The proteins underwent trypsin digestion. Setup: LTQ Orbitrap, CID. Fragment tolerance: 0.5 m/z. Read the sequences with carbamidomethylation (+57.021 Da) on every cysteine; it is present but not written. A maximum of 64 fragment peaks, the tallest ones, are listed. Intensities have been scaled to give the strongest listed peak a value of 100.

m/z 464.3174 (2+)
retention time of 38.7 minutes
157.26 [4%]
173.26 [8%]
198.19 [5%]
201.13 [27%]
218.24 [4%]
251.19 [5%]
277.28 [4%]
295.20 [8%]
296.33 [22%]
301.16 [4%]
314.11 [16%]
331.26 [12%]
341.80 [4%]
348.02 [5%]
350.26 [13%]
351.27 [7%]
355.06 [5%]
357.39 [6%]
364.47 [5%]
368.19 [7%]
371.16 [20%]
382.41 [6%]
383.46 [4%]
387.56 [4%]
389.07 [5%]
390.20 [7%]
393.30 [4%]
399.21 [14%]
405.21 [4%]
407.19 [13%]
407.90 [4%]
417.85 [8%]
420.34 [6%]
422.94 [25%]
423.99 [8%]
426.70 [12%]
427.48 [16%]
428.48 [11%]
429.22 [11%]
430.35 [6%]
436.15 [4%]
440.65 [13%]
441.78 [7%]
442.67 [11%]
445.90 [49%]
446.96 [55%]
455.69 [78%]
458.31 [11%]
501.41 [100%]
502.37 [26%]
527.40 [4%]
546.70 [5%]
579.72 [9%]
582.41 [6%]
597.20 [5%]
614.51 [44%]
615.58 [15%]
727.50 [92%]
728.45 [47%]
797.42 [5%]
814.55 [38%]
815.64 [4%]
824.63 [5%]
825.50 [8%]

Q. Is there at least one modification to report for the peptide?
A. None.

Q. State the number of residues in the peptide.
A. The peptide is 9 residues long.

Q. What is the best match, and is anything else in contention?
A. ISLLGIIAK - confident

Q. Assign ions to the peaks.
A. [(201.13, "b2"), (218.24, "y2"), (251.19, "y5++"), (296.33, "b3-H2O"), (314.11, "b3"), (331.26, "y3"), (455.69, "p-H2O++"), (501.41, "y5"), (502.37, "y5 13C"), (614.51, "y6"), (615.58, "y6 13C"), (727.50, "y7"), (728.45, "y7 13C"), (814.55, "y8"), (815.64, "y8 13C")]